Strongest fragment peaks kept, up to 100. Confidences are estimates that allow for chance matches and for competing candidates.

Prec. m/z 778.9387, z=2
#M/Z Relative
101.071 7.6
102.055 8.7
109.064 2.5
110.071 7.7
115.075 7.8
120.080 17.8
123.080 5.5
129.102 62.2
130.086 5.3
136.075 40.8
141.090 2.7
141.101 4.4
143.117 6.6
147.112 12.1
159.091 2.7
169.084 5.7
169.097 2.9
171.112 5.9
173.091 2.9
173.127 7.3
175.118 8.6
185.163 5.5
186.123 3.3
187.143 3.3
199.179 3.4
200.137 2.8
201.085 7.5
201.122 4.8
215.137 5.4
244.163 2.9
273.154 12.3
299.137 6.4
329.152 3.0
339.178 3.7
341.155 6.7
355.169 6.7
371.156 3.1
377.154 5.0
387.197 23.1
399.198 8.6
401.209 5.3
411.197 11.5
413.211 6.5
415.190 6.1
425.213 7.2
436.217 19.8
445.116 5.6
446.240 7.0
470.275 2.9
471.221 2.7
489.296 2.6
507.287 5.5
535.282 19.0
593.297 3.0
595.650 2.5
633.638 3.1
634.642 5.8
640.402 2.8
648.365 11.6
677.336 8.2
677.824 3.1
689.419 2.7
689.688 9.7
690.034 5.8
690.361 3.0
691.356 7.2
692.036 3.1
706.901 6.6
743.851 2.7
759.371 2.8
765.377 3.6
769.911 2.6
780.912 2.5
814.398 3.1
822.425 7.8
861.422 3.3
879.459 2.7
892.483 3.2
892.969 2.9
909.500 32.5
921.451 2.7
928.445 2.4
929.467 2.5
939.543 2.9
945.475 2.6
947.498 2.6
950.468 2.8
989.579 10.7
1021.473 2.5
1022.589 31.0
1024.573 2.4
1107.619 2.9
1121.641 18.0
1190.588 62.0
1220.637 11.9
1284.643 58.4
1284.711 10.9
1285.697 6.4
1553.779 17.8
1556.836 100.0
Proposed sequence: SGKYVLGYK[Lactyl]QTLK
How sure: 75%
Lower-ranked matches: none found
Neutral mass: 1555.863 Da
Peaks accounted for: 129.102 = y1-H2O, 136.075 = immonium Y, 909.500 = y7, 1022.589 = y8, 436.217 = b4, 535.282 = b5, 1121.641 = y9, 273.154 = b3, 147.112 = y1, 648.365 = b6, 1284.711 = y10, 101.071 = immonium Q, 446.240 = y7-H2O²⁺, 706.901 = y11²⁺, 507.287 = a5, 130.086 = y1-NH3, 892.483 = y7-NH3, 689.419 = y5, 489.296 = y4

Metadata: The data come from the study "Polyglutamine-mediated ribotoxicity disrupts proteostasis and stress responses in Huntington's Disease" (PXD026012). Species listed for the study: Homo sapiens and Mus musculus. The study asks how polyglutamine-expanded huntingtin disrupts translation, leading to ribosome pausing, collisions and eIF5A depletion in Huntington's disease models. Proteomics was done on isolated polysomes, including RNase-digested polysomes, and on detergent-resistant aggregate fractions from HD mouse brain and cultured cells. Experimental condition: method: HCD, Orbitrap MS/MS peak list (MaxQuant). The peptides result from digestion with trypsin. Fragments with a clear isotope pattern were recalculated as singly charged ions.